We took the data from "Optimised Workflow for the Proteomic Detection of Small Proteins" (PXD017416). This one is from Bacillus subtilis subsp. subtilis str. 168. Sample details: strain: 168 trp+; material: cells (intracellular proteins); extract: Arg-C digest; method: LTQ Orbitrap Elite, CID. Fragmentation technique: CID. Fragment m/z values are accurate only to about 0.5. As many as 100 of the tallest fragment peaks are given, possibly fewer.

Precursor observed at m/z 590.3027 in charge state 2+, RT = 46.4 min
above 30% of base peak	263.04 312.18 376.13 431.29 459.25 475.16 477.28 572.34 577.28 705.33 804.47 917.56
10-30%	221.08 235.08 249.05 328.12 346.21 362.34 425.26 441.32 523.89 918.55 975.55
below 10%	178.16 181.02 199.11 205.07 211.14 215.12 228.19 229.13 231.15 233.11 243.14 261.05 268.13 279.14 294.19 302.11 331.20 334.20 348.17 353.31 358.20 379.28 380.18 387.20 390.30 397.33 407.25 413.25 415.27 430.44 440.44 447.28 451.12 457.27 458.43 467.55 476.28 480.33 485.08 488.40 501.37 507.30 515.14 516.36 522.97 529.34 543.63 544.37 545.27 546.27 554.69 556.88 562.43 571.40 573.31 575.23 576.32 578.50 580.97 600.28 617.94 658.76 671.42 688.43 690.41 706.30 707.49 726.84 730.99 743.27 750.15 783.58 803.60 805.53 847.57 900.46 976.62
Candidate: DFIVKPFQAD [0.99]
Elemental formula: C56H82N12O16
Calculated mass: 1178.5972 Da
Error: -5.4 ppm
Intensity explained: 50%
Source protein: Chemotaxis protein CheY (cheY, P24072)
Position in protein: 100-109
Cleavage: one end was not made by the enzyme
Order not fixed by the main ion series: D1-F2, A9-D10
Assigned peaks: 804.47 (y_7); 705.33 (y_6); 459.25 (y_8^2+); 376.13 (b_3); 475.16 (b_4); 263.04 (b_2); 917.56 (y_8); 577.28 (y_5); 975.55 (b_8); 235.08 (a_2); 918.55 (y_8 13C); 523.89 (b_9^2+ or y_9-H2O^2+); 847.57 (b_7); 805.53 (y_7 13C); 205.07 (y_2); 457.27 (b_4-H2O); 706.30 (y_6 13C); 476.28 (b_4 13C); 348.17 (a_3); 976.62 (b_8 13C); 447.28 (a_4); 358.20 (b_3-H2O); 480.33 (y_4)